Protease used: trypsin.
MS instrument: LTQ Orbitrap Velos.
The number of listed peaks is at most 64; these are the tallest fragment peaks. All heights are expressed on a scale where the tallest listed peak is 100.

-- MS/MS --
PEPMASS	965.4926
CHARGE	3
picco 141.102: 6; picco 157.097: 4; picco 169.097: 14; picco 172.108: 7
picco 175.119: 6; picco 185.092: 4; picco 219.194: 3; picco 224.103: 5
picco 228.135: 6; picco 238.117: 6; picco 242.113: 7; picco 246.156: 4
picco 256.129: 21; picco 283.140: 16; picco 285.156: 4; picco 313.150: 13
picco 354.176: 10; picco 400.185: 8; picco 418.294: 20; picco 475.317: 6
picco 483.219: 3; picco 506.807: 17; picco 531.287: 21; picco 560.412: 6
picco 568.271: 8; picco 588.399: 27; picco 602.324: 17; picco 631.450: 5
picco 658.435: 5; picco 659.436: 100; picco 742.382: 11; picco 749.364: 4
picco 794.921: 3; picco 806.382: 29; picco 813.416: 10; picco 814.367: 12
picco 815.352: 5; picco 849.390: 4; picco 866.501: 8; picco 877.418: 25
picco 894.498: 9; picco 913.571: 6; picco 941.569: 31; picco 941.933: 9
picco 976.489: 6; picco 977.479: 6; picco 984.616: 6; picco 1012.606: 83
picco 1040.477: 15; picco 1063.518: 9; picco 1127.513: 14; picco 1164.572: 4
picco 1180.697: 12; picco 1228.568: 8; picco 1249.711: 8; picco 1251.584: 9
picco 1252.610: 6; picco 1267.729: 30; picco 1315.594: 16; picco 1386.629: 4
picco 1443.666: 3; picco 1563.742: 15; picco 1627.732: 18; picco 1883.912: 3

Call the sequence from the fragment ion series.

The neutral mass calculated from the precursor m/z 965.4926 and charge 3+ is 2893.456 Da.

The y series goes from the C-terminus, and its starting value is water plus a proton (19.018):
y1 175.119: +156.101 = R
y2 246.156: +71.037 = A
y(n) 531.287: +285.131 = possibly E + R, or V + W
y(n) 602.324: +71.037 = A
y(n) 749.364: +147.040 = M(+15.99)
y(n) 806.382: +57.018 = G
y(n) 877.418: +71.036 = A
y(n) 1040.477: +163.059 = Y
y(n) 1127.513: +87.036 = S
y(n) 1228.568: +101.055 = T
y(n) 1315.594: +87.026 = S
y(n) 1386.629: +71.035 = A
y(n) 1627.732: +241.103 = an open gap
Subtract the last y ion from the whole peptide (MH+): 1266.73 = an open gap

b ions read from the N-terminal end; the starting point is a proton (1.007):
b1 418.294: +417.287 = L/I with the terminal +304.21
b2 475.317: +57.023 = G
b3 588.399: +113.082 = L/I
b4 659.436: +71.037 = A
b(n) 941.569: +282.133 = an open gap
b(n) 1012.606: +71.037 = A
b(n) 1180.697: +168.091 = possibly A + P
b(n) 1267.729: +87.032 = S

Sequence with mass gaps: [+304.2054]-LGLA[282.133 Da]A[168.091 Da]S[241.103 Da]ASTSYAGM[+15.9949]A[285.131 Da]AR. L = Leu or Ile.

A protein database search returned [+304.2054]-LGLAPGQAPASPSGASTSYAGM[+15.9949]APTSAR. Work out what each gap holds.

The gap of 282.133 is PGQ, calculated 282.133.
The gap of 168.091 is PA, calculated 168.090.
The gap of 241.103 is PSG, calculated 241.106.
The gap of 285.131 is PTS, calculated 285.132.
Peptide mass: 2893.455 Da (calculated).

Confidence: 0.99
Labelled peaks: 141.102 int AP-CO; 157.097 int SP-CO; 169.097 int AP; 175.119 y1; 185.092 int SP; 224.103 int PSG-H2O; 238.117 int PAS-H2O; 242.113 int PSG; 246.156 y2; 256.129 int PAS; 283.140 int PGQ; 313.150 int PSGA; 354.176 int APGQ; 400.185 int PSGAS; 418.294 b1; 475.317 b2; 531.287 y5; 560.412 a3; 588.399 b3; 602.324 y6; 659.436 b4; 742.382 y8-CH4SO; 749.364 y7; 806.382 y8; 813.416 y9-CH4SO; 814.367 y17++; 877.418 y9; 913.571 a7; 941.569 b7; 941.933 y20++; 976.489 y10-CH4SO; 984.616 a8; 1012.606 b8; 1040.477 y10; 1063.518 y11-CH4SO; 1127.513 y11; 1180.697 b10; 1228.568 y12; 1249.711 b11-H2O; 1267.729 b11; 1315.594 y13; 1386.629 y14; 1563.742 y17-CH4SO; 1627.732 y17